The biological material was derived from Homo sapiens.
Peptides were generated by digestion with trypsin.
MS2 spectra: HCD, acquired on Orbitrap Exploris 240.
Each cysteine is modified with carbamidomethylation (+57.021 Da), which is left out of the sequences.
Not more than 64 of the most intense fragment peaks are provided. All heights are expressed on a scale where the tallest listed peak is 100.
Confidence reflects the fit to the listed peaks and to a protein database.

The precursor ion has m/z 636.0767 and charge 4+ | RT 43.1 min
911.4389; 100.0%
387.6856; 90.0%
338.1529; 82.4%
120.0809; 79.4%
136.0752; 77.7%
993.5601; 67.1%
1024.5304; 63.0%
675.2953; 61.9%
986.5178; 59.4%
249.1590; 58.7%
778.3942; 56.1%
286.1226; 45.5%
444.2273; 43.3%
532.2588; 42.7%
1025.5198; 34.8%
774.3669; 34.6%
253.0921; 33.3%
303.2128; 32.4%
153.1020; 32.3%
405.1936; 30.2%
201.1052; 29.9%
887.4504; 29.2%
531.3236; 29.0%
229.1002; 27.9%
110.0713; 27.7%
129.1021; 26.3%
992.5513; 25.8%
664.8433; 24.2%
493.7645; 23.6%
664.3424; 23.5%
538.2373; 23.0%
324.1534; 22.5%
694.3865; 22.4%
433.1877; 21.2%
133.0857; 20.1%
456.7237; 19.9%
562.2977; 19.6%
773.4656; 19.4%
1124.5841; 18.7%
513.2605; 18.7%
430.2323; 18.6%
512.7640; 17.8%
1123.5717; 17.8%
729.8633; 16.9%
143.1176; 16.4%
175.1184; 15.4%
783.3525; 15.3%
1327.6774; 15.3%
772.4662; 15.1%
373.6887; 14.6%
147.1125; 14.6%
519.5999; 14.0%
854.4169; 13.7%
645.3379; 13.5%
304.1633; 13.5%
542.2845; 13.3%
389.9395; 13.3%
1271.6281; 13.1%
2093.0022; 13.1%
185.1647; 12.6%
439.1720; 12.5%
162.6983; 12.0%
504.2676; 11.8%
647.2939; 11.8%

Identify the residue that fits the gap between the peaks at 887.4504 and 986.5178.
The spacing comes out at 99.0674. That corresponds to valine (V), residue mass 99.0684.

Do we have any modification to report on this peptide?
Nope.

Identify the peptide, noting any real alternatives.
DHWVHVLVPMGFVIGCYLDRK
Confidence in the match: 99%

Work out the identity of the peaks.
y7 = 911.4389, b6^2 = 387.6856, b5^2 = 338.1529, immonium F = 120.0809, immonium Y = 136.0752, y8 = 1024.5304, b5 = 675.2953, b8 = 986.5178, y13^2 = 778.3942, internal-PMG = 286.1226, b7^2 = 444.2273, internal-PMGFV = 532.2588, b6 = 774.3669, b2 = 253.0921, y2 = 303.2128, internal-PM-CO = 201.1052, b7 = 887.4504, y4 = 531.3236, internal-PM = 229.1002, immonium H = 110.0713, y1-H2O = 129.1021, y11^2 iso1 = 664.8433, b8^2 = 493.7645, y11^2 = 664.3424, b4 = 538.2373, y5 = 694.3865, internal-PMGF = 433.1877, y9^2 = 562.2977, y8^2 = 512.7640, y12^2 = 729.8633, y11 = 1327.6774, y1 = 147.1125, y6 = 854.4169, internal-PMGFVI = 645.3379, internal-GFV = 304.1633, b9^2 = 542.2845, b11 = 1271.6281, b3 = 439.1720

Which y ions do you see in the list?
y1, y2, y4, y5, y6, y7, y8, y9, y11, y12 and y13.

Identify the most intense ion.
m/z 911.4389 is assigned as y7, that is, the last 7 residues (GCYLDRK), charge 1+.

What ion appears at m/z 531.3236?
The peak at m/z 531.3236 is the ion y4, which here means the last 4 residues (LDRK), charge 1+.